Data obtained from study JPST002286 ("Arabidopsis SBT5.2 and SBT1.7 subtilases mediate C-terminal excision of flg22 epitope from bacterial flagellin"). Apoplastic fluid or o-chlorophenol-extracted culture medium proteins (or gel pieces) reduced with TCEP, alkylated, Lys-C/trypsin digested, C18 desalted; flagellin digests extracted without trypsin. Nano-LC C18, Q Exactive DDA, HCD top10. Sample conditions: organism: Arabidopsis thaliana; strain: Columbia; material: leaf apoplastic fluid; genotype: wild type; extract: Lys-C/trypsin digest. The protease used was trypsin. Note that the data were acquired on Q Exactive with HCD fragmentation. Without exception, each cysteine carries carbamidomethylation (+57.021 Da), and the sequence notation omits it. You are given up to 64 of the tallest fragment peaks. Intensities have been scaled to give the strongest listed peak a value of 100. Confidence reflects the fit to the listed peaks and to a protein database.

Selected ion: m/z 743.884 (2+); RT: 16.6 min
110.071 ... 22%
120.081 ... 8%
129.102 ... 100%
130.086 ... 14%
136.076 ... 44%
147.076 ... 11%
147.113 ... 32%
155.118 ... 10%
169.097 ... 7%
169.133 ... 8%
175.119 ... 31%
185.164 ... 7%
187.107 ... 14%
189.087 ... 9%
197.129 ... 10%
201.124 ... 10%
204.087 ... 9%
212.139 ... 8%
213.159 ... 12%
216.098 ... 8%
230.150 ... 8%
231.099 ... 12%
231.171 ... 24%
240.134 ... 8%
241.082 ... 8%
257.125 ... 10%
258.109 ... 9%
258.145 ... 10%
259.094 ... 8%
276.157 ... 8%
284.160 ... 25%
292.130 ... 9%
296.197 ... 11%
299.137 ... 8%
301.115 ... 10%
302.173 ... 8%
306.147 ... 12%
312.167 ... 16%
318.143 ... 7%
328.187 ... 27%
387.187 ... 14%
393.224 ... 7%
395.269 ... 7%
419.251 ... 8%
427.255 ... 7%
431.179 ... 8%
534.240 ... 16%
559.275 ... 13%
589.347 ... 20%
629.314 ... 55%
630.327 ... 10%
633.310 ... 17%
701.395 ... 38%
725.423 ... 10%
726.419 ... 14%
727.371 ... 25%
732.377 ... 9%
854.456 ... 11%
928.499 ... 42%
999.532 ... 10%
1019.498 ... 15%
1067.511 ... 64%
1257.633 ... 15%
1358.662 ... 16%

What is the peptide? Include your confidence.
{"KTEEAPVVVEEEK": "99%"}

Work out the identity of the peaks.
y1 147.113; y2 276.157; y4 534.240; y5 633.310; y6 732.377; y8 928.499; y9 999.532; y11 1257.633; y11++ 629.314; y12 1358.662; b2 230.150; b5 559.275; b8 854.456; y1-H2O 129.102; y1-NH3 130.086; y2-H2O 258.145; y3-H2O 387.187; b2-H2O 212.139; internal PVV 296.197; internal VVE 328.187; internal VVVE 427.255; internal TEEA 431.179